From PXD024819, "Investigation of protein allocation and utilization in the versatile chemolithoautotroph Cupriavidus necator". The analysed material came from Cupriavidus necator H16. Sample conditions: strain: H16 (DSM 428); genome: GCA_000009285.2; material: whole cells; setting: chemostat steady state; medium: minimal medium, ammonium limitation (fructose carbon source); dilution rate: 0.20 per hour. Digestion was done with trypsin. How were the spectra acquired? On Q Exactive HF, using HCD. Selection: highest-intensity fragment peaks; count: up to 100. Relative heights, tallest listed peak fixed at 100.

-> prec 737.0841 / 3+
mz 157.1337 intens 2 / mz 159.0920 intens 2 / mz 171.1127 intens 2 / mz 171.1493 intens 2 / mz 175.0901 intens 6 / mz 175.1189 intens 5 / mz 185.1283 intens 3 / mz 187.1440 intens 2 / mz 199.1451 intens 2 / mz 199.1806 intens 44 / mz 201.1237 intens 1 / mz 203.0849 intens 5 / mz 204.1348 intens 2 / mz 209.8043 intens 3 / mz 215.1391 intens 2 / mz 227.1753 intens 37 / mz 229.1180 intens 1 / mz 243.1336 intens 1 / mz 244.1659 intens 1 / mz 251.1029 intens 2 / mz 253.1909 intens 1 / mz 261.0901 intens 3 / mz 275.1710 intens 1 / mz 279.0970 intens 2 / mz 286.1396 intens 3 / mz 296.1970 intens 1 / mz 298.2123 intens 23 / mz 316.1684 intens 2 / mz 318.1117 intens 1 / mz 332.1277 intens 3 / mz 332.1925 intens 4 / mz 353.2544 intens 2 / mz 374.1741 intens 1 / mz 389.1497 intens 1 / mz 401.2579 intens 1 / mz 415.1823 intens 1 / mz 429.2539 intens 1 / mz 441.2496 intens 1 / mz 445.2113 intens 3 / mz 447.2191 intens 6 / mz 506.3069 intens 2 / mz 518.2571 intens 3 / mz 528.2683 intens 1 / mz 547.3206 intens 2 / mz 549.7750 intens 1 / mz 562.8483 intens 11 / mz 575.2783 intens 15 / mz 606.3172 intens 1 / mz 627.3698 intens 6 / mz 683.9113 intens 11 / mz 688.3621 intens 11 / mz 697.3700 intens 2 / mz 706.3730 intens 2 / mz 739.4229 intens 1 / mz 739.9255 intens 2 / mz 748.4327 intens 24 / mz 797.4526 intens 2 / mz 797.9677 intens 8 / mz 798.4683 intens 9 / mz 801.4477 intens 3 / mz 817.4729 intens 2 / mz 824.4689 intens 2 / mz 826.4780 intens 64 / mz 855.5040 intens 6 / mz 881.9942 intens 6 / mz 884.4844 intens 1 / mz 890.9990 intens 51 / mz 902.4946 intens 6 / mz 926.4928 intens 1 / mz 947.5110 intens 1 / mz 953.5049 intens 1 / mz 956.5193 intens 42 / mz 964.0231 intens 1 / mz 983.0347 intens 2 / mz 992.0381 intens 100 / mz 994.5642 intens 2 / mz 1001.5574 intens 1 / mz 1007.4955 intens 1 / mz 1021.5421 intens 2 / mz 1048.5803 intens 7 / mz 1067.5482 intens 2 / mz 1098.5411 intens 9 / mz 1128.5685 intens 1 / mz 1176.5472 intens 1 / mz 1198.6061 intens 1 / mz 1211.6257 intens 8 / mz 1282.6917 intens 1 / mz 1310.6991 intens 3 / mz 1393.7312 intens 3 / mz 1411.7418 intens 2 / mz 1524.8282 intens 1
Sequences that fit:
1. LLAMEGVELEIRPGALSAIAR | 99%
PTMs: none | Error: +0.2 ppm | Explained intensity: 80% | Backbone bonds with an ion: 13 of 20 | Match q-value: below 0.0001 | Source protein: ATP-dependent Clp protease ATP-binding subunit ClpX (clpX, Q0KBK3) | Neutral mass: 2208.230 Da | Order not shown by the fragments: P13-A20
Assigned peaks:
y1+: 175.1189
y9+: 855.5040
y10++: 506.3069
y11++: 562.8483
y12++: 627.3698
y13++: 683.9113
y14++: 748.4327
y15++: 797.9677
y16++: 826.4780
y17++: 890.9990
y19++: 992.0381
y20++: 1048.5803
b2+: 227.1753
b3+: 298.2123
b4+: 429.2539
b9+: 956.5193
y14-H2O++: 739.4229
y14-NH3++: 739.9255
y16-H2O++: 817.4729
y17-H2O++: 881.9942
y18-H2O++: 947.5110
y19-H2O++: 983.0347
b10-H2O+: 1067.5482
a2+: 199.1806
a4+: 401.2579
int LA-CO: 157.1337
int AM-CO: 175.0901
int LA: 185.1283
int LS: 201.1237
int AM: 203.0849
int EL-CO: 215.1391
int VE: 229.1180
int EL: 243.1336
int ME: 261.0901
int EGV: 286.1396
int LAM: 316.1684
int MEG: 318.1117
int AME: 332.1277
int AMEG: 389.1497
int EGVE: 415.1823
int LAME: 445.2113
y15++ 13C: 798.4683